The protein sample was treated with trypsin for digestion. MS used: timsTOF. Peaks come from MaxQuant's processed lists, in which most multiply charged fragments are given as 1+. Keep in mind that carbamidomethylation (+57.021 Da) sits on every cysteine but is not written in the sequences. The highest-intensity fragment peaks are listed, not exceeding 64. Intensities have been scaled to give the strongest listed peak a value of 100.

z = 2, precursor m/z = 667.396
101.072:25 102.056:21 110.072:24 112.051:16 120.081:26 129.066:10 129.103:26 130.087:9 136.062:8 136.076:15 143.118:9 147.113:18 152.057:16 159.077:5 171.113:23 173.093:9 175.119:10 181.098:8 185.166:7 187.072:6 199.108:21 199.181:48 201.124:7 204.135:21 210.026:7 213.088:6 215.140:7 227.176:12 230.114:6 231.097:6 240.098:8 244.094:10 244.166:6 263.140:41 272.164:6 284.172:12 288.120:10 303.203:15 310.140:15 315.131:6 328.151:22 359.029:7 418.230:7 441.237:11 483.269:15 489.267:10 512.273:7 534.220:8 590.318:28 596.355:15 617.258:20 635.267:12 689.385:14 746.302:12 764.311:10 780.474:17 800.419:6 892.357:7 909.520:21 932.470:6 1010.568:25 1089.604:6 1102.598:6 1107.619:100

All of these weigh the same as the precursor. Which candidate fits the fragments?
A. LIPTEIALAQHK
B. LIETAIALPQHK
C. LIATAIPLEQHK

A fits best.

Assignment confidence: confident, 99%
Fragment assignments:
y(1) +K	147.11
y(2) +H	284.17
y(4) +AQ	483.27
y(5) +L	596.36
y(7) +IA	780.47
y(8) +E	909.52
y(9) +T	1010.57
y(10) +P	1107.62
b(2) +LI	227.18
y(1)-18	129.10
y(1)-17	130.09
y(10)-18	1089.60
a(2)	199.18
internal PTE-18	310.14
internal PTE	328.15
internal IPTE	441.24
internal PTEIA	512.27
immonium Q	101.07
immonium E	102.06
immonium H	110.07